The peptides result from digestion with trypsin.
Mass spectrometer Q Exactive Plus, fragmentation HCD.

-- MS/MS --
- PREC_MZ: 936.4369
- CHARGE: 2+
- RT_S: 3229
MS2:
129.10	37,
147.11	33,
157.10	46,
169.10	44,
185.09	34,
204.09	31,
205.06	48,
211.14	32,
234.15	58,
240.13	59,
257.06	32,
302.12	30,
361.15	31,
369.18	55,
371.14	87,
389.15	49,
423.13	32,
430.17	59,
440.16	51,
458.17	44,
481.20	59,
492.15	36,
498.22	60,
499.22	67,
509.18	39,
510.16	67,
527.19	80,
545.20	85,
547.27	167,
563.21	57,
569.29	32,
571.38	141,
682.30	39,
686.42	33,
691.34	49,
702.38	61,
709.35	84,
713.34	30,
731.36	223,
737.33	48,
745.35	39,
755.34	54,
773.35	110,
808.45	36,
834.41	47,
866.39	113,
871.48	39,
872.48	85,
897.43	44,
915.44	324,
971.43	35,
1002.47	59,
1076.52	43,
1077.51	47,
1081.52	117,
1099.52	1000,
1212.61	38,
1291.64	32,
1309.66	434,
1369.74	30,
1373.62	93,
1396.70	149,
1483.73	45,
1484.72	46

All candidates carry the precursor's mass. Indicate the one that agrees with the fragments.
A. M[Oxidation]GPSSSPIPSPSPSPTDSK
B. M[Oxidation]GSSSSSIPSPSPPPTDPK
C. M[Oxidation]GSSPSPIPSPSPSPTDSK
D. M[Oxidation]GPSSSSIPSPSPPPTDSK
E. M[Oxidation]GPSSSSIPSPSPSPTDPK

Answer: A (M[Oxidation]GPSSSPIPSPSPSPTDSK).

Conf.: firm, 99%
Peak identities: 1099.52 (y11); 1309.66 (y13); 915.44 (y9); 731.36 (y7); 547.27 (y5); 1396.70 (y14); 1081.52 (y11-H2O); 773.35 (b8); 371.14 (b4-H2O); 545.20 (b6-H2O); 709.35 (b8-CH4SO); 499.22 (b6-CH4SO); 498.22 (int. PSPTD); 1002.47 (y10); 234.15 (y2); 563.21 (b6); 369.18 (int. PSPS); 755.34 (b8-H2O); 389.15 (b4); 205.06 (b2); 834.41 (y17 2+); 157.10 (int. PS-CO); 1483.73 (y15); 897.43 (y9-H2O); 458.17 (b5-H2O); 745.35 (a8); 1212.61 (y12); 129.10 (y1-H2O); 185.09 (int. PS); 147.11 (y1); 569.29 (int. PSSSPI); 211.14 (int. PI); 361.15 (a4); 713.34 (y7-H2O); 302.12 (b3)